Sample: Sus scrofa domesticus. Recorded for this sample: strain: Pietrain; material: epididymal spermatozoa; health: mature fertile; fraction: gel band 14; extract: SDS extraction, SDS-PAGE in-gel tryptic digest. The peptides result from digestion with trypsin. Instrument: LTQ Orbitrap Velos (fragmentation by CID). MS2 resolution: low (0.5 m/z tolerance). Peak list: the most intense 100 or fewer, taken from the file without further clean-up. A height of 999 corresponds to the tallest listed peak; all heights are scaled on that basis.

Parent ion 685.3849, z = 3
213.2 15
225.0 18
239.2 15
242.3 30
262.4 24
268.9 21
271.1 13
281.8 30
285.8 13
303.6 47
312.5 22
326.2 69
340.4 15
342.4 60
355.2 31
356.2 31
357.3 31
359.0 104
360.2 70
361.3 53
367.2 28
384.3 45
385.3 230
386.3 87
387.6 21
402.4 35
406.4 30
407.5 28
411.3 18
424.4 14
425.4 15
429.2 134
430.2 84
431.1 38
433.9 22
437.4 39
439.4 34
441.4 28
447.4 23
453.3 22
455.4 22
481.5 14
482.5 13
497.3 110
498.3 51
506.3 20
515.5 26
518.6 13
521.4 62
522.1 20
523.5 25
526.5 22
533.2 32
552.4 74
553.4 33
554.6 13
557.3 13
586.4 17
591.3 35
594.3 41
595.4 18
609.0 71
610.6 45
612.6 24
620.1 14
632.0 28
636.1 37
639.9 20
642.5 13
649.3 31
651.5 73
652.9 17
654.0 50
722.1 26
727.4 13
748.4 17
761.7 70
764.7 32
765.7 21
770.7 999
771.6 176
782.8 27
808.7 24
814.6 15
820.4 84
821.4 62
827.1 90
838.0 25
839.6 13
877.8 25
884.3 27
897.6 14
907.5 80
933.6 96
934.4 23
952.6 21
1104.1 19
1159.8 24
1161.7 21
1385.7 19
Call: QIC[+57.0215]IPPELPELLKQFTK
Confidence in the match: 0.99
Other contenders: n/a
Monoisotopic mass: 2053.1282 Da
Precursor mass error: +2.3 ppm
Explained intensity: 42%
Protein: Rhophilin associated tail protein 1 (ROPN1, I3LT05)
Residues whose order the peaks leave open: Q1-I2, P6-E7, P9-L12, K13-K17
Identified fragments:
mz,ion
770.7,y13^2+
385.3,b3-NH3
497.3,b4-H2O
933.6,b8-H2O
827.1,y14^2+
820.4,b7-H2O
907.5,y15^2+
552.4,y9^2+
651.5,y5
609.0,y10^2+
594.3,b5-H2O
402.4,b3
242.3,b2
722.1,y12^2+
595.4,b5-H2O M+1